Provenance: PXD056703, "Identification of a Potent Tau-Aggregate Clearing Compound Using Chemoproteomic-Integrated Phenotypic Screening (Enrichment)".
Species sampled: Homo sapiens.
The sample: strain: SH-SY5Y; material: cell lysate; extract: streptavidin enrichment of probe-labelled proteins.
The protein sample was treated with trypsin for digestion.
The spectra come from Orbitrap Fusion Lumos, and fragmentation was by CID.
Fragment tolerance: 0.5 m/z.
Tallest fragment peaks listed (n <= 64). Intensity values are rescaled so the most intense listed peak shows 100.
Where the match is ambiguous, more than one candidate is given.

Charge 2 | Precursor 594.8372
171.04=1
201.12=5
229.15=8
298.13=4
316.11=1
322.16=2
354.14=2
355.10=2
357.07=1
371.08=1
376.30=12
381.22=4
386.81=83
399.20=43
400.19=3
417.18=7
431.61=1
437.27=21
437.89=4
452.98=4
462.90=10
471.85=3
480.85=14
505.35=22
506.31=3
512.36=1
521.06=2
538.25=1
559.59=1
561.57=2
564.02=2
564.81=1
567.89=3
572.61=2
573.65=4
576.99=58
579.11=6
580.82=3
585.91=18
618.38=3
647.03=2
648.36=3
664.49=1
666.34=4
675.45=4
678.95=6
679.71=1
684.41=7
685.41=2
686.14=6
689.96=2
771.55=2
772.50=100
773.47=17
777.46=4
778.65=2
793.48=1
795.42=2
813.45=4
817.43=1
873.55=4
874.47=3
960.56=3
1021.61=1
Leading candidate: DLSTPGLEK[+229.1629]
ID confidence: 0.99
Mods: a TMT 6/10/11-plex tag on K9
Chemical formula: C49[13C]4H90N11[15N]O18
Mass error: -0.2 ppm
Intensity explained: 71%
Cleavages seen: 7 of 8
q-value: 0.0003
Protein: Microtubule-associated protein 1B (MAP1B, P46821)
Protein positions: 1850-1858
Taxon: Homo sapiens
Measured neutral mass: 1187.660 Da
Residues the ladder does not order: D1-L2
Fragment assignments: a2 at 201.12, b2 at 229.15, b3-H2O at 298.13, y1 at 376.30, y5++ at 386.81, b4-H2O at 399.20, b4-H2O 13C at 400.19, b4 at 417.18, y6++ at 437.27, y7++ at 480.85, y2 at 505.35, y2 13C at 506.31, prec-H2O++ at 585.91, y3 at 618.38, b7-H2O at 666.34, y4 at 675.45, b7 at 684.41, b7 13C at 685.41, y5 at 772.50, y5 13C at 773.47, b8-H2O at 795.42, b8 at 813.45, y6 at 873.55, y7 at 960.56